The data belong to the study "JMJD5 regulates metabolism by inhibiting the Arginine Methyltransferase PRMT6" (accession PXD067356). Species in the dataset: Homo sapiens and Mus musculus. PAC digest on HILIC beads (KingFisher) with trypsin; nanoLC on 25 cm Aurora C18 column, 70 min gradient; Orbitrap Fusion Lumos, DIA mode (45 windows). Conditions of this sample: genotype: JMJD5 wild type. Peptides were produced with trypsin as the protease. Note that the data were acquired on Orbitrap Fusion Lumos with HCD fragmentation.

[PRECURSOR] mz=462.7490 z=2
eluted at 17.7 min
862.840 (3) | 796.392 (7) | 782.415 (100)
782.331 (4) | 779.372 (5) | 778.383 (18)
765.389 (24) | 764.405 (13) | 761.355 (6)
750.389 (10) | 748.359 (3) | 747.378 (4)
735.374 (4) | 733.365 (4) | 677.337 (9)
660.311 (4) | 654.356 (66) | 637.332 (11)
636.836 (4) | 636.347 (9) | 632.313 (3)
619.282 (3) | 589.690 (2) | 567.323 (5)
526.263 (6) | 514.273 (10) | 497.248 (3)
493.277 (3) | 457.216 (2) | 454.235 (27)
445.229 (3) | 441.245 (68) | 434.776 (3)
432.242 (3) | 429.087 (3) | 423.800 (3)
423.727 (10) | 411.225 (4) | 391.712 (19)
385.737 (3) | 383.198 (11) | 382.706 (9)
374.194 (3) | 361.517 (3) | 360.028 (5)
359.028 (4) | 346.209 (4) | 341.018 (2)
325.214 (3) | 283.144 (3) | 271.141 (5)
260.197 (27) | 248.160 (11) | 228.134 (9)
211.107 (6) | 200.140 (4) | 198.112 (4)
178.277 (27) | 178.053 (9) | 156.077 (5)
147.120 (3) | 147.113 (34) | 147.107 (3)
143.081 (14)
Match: (carb)-VQSRYTK
Estimated probability: 0.90
Formula: C39H65N13O13
Matched intensity: 60%
Cleavages seen: 6 of 6
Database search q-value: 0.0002
Neutral mass: 923.483 Da
Order not shown by the fragments: none
Identified fragments: {"b1": 143.081, "y1": 147.113, "y2": 248.160, "b2": 271.141, "y6-H2O 2+": 382.706, "y6-NH3 2+": 383.198, "y6 2+": 391.712, "y3": 411.225, "p-NH3 2+": 454.235, "b4-NH3": 497.248, "b4": 514.273, "y4": 567.323, "y5-H2O": 636.347, "y5-NH3": 637.332, "y5": 654.356, "b5-NH3": 660.311, "b5": 677.337, "a6": 750.389, "b6-NH3": 761.355, "y6-H2O": 764.405, "y6-NH3": 765.389, "b6": 778.383, "y6": 782.415}